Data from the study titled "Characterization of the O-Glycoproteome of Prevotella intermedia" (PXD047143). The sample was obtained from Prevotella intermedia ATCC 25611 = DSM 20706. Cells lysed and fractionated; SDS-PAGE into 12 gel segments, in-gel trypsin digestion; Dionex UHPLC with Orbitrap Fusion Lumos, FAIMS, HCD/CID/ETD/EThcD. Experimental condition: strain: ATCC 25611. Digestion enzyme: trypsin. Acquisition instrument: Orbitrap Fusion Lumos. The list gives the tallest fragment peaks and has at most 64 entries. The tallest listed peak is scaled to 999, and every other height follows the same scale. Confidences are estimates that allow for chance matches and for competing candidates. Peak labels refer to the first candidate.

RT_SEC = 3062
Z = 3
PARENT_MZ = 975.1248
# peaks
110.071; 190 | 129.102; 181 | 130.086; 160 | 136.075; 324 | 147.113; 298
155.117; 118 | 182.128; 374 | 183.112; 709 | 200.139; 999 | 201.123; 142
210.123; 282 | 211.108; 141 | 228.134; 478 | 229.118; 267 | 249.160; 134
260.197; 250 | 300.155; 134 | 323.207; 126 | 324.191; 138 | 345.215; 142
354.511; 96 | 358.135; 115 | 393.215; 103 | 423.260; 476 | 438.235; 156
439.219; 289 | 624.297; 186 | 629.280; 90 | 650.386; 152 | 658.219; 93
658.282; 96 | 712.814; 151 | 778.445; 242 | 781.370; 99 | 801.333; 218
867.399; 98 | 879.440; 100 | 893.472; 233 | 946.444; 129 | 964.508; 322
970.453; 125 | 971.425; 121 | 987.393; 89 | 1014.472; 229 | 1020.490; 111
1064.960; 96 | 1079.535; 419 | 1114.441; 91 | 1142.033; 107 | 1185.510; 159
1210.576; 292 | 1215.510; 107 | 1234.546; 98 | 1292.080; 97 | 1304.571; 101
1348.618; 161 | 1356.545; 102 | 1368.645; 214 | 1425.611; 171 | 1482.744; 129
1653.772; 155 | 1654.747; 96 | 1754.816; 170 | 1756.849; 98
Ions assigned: 147.113 -> y1, 260.197 -> y2, 423.260 -> y3, 650.386 -> y5, 778.445 -> y6, 893.472 -> y7, 964.508 -> y8, 1079.535 -> y9, 1210.576 -> y10, 1368.645 -> y12, 1653.772 -> y15, 1754.816 -> y16, 946.444 -> y17++, 1292.080 -> y23++, 1348.618 -> y24++, 228.134 -> b2, 129.102 -> y1-H2O, 130.086 -> y1-NH3, 210.123 -> b2-H2O, 211.108 -> b2-NH3, 323.207 -> b3-H2O, 324.191 -> b3-NH3, 438.235 -> b4-H2O, 439.219 -> b4-NH3, 624.297 -> b6-H2O, 867.399 -> b8-H2O, 1014.472 -> b9-H2O, 1425.611 -> b13-NH3, 712.814 -> b13-H2O++, 971.425 -> b18-H2O++, 1185.510 -> b22-H2O++, 200.139 -> a2, 201.123 -> int(LD-CO), 229.118 -> int(LD), 300.155 -> int(LDA), 358.135 -> int(DQN), 110.071 -> H immonium, 136.075 -> Y immonium
What it could be: {"QVLDADGWFHTGDLGTMDADQNIYIK": 0.99}
Molecular formula: C129H191N33O43S | Share of listed intensity explained: 70% | Bond coverage: 15 of 25 | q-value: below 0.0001 | Neutral mass: 2922.353 Da | Residues the ladder does not order: Q1-V2, D4-F9, G12-L14, G15-T16, N22-I23